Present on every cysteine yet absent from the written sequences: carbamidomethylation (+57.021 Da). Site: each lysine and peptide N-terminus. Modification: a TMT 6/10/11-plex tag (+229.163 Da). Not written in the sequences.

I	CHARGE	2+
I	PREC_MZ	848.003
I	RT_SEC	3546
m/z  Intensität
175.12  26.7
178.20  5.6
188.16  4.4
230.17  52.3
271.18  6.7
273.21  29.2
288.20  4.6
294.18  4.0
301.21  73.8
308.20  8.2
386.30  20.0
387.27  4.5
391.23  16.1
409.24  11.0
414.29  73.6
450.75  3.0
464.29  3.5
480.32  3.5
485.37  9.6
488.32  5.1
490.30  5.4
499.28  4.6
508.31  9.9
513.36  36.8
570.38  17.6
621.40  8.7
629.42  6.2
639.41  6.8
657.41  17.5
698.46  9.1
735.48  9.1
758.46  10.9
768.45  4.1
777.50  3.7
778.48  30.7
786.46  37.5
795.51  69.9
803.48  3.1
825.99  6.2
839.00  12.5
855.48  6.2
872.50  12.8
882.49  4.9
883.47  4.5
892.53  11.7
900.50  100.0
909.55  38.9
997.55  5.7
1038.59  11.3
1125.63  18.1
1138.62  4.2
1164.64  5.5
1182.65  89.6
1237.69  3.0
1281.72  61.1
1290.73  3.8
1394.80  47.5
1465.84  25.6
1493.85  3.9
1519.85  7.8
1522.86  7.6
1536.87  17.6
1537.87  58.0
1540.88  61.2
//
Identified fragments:
175.12	y1
230.17	tag ion
271.18	y2-NH3
273.21	a1
288.20	y2
301.21	b1
308.20	int(PPL)
386.30	a2
387.27	y3
409.24	int(PPLT)
414.29	b2
485.37	a3
488.32	y4
508.31	int(PPLTV)
513.36	b3
570.38	b4
621.40	int(PPLTVI)
629.42	a5
639.41	b5-H2O
657.41	b5
698.46	y6
758.46	a6
768.45	b6-H2O
777.50	y7-H2O
778.48	y7-NH3
786.46	b6
795.51	y7
839.00	p-H2O++
872.50	a7
882.49	b7-H2O
883.47	b7-NH3
892.53	y8-NH3
900.50	b7
909.55	y8
997.55	b8
1038.59	y9
1125.63	y10
1164.64	y11-H2O
1182.65	y11
1281.72	y12
1290.73	b11-H2O
1394.80	y13
Proposed sequence: ALVGSENPPLTVIR
Estimated confidence: 99%
Formula: C73[13C]4H132N19[15N]O22 | Calculated mass: 1693.9930 Da | Intensity explained: 80% | Bonds covered: 12 of 13 | Neutral mass: 1693.991 Da

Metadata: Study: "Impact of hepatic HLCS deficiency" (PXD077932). Species: Mus musculus. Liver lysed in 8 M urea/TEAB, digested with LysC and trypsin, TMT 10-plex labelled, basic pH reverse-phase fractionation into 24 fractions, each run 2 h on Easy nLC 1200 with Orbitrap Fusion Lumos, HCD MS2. Sample details: run type: fraction series; material: liver; genotype: Hlcs floxed; time: 24 h fasted; tmt mix: eGFP-injected control and iCre-injected Hlcs liver knockout; fraction: 5. Cleaved with trypsin. Data were collected with HCD fragmentation on Orbitrap Fusion Lumos.